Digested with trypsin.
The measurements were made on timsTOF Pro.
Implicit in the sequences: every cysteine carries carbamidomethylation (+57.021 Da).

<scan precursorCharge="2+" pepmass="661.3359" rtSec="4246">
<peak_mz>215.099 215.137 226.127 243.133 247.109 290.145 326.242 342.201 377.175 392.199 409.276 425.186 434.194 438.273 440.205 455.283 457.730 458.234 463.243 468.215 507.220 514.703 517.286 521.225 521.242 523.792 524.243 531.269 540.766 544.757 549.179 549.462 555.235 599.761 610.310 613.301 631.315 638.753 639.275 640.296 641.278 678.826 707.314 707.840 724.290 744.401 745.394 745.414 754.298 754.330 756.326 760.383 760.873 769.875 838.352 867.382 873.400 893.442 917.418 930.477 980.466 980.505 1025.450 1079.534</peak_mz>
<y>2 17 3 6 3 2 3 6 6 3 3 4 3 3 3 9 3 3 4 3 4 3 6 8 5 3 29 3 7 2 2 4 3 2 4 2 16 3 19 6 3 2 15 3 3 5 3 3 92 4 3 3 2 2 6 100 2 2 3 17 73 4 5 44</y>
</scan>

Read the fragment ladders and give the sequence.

The precursor ion at m/z 661.3359 carries charge 2+, so its neutral mass is 1320.657 Da.

Take water plus a proton (19.018) as the start and read the y series from the C-terminus:
y2 290.145: +271.127 = maybe D + R; order not shown
y3 377.175: +87.030 = S
y4 524.243: +147.068 = F
y5 639.275: +115.032 = D
y6 754.298: +115.023 = D
y7 867.382: +113.084 = L/I
y8 980.466: +113.084 = L/I
y9 1079.534: +99.068 = V
Delta (MH+ - last y): 242.13 = maybe E + L/I, or K + N; order not shown

b ladder, starting at 1.007 for a proton, read from the N-terminus:
b2 243.133: +242.126 = maybe E + L/I, or K + N; order not shown
b3 342.201: +99.068 = V
b4 455.283: +113.082 = L/I

Putting the steps together: <gap 242.126>VLLDDFS<gap 271.127>. This is not a full sequence. Mass does not tell L from I, so L stands for either.

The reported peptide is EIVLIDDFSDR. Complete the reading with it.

242.126 = EI (calculated 242.127)
271.127 = DR (calculated 271.128)
Total: 1320.656 Da calculated, 1320.657 Da from the precursor.

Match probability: 99%
Peaks accounted for:
| m/z | ion |
|---|---|
| 290.145 | y2 |
| 377.175 | y3 |
| 524.243 | y4 |
| 639.275 | y5 |
| 754.298 | y6 |
| 867.382 | y7 |
| 434.194 | y7++ |
| 980.466 | y8 |
| 1079.534 | y9 |
| 243.133 | b2 |
| 342.201 | b3 |
| 455.283 | b4 |
| 507.220 | y4-NH3 |
| 425.186 | y7-H2O++ |
| 531.269 | y9-H2O++ |
| 215.137 | a2 |
| 326.242 | internal-IVL |